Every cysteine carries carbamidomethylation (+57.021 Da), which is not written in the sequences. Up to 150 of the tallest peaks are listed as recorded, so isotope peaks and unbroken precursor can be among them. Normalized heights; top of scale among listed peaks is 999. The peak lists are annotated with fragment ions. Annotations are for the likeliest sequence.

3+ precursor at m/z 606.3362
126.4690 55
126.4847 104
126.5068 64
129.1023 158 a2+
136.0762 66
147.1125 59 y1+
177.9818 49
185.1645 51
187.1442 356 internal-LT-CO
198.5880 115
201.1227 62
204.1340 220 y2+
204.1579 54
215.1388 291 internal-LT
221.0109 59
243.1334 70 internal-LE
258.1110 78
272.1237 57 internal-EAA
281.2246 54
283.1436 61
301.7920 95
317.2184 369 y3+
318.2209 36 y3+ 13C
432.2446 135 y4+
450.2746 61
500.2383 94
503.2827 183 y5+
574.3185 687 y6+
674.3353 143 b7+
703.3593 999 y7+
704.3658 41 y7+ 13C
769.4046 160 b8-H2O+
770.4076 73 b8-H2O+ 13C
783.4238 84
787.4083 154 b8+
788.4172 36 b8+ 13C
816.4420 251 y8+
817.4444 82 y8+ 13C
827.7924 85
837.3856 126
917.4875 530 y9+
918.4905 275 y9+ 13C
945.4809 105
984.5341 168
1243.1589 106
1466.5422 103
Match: VGLTTSDLLTLEAADLGK
Assignment confidence: near certain, 99%
Also possible: none in contention
Modified residues: none | Monoisotopic mass: 1815.9830 Da | Precursor error: +2.1 ppm | Matched intensity: 74% | Bonds covered: 11 of 17 | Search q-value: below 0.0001 | Species: Sordaria macrospora | Order not shown by the fragments: V1-D7

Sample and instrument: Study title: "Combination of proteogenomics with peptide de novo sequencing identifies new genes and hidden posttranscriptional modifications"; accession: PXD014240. The biological source of the sample is Sordaria macrospora. Sample conditions: strain: R19027 (wild type); genotype: wild type; genome: PRJNA391581; material: mycelium; time: 7 days; medium: BMM liquid medium; method: trypsin digestion, pH 8. Proteolysis was carried out with trypsin.